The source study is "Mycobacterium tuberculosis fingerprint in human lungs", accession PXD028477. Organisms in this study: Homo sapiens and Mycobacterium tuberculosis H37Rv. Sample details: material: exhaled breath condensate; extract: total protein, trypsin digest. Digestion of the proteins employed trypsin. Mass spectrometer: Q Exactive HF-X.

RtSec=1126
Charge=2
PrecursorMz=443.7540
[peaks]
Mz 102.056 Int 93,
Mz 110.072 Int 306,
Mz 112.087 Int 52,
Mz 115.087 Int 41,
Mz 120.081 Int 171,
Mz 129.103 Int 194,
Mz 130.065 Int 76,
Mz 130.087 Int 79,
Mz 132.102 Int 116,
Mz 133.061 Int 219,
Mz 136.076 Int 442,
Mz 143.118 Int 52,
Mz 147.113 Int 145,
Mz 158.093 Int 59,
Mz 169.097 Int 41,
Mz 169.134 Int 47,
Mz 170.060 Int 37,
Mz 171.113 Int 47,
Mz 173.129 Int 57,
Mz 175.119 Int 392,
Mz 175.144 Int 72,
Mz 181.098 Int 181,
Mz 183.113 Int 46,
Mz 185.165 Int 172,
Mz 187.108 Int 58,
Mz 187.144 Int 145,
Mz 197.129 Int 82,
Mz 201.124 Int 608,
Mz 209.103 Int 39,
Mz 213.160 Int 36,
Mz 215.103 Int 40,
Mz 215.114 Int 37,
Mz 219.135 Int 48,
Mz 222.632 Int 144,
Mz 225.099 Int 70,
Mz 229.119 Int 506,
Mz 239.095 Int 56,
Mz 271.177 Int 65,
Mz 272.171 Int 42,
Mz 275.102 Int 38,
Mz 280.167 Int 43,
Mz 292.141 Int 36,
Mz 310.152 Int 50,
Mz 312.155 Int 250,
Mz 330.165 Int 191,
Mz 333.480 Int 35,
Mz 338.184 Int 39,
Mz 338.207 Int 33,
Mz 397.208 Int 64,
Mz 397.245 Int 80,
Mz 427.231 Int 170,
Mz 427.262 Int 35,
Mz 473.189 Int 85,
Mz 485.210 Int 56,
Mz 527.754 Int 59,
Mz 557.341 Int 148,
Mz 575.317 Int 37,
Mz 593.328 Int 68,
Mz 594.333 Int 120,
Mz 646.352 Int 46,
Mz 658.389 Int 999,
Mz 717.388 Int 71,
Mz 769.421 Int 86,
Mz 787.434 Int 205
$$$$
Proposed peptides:
#1 VETIPATR: 99%
Mass error: +1.7 ppm | Backbone bonds with an ion: 5 of 7 | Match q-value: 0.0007 | Source protein: Conserved protein (Rv2409c, P71734) | Location: 42-49 | Residues whose order the peaks leave open: P5-T7
Matched peaks:
175.119: y1
222.632: y4 2+
557.341: y5
658.389: y6
787.434: y7
229.119: b2
330.165: b3
158.093: y1-NH3
427.231: y4-NH3
769.421: y7-H2O
312.155: b3-H2O
593.328: b6-H2O
201.124: a2
169.097: internal-PA
102.056: E immonium
112.087: R-NH3 immonium